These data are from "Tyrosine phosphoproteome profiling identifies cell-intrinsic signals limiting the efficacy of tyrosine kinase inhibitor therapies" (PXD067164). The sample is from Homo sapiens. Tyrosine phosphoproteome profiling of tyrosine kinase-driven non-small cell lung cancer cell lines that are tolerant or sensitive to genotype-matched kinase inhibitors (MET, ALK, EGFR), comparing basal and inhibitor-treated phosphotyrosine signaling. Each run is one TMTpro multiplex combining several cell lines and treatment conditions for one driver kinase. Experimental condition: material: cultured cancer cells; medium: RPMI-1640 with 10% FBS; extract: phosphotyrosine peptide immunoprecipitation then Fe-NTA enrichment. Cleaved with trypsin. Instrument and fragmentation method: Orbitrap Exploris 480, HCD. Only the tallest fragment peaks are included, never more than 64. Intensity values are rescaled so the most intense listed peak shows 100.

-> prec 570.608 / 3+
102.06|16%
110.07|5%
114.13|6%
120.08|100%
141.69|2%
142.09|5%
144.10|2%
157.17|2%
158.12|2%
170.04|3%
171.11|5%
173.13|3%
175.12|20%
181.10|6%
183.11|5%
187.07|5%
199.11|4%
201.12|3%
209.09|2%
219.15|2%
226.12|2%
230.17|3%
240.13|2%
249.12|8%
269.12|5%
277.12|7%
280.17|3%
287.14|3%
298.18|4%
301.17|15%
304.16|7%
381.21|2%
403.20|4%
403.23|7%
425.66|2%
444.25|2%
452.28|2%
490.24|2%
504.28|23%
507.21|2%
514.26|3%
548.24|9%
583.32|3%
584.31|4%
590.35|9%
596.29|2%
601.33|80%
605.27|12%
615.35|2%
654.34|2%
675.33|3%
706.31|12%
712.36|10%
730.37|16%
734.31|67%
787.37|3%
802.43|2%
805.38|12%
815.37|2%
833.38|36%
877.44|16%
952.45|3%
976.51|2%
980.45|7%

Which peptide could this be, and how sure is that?
[+304.2071]-Y[+79.9663]GEVFEPTVER [99%]

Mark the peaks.
ion	m/z
Imm-E	102.06
Imm-F	120.08
int PT-CO	171.11
int TV-CO	173.13
y1	175.12
int PT-H2O	181.10
int TV-H2O	183.11
int GE	187.07
int PT	199.11
int TV	201.12
int FE-CO	249.12
int FE	277.12
int PTV-H2O	280.17
y2-NH3	287.14
int PTV	298.18
y5++	301.17
y2	304.16
y3	403.23
y4	504.28
b1	548.24
y5-H2O	583.32
y5-NH3	584.31
y5	601.33
b2	605.27
a3	706.31
y6-H2O	712.36
y6	730.37
b3	734.31
a4	805.38
b4-H2O	815.37
b4	833.38
y7	877.44
a5	952.45
y8	976.51
b5	980.45

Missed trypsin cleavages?
No, none.

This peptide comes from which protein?
Tyrosine-protein kinase receptor UFO (AXL, P30530), residues 481 to 491.

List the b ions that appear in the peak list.
b1, b2, b3, b4 and b5.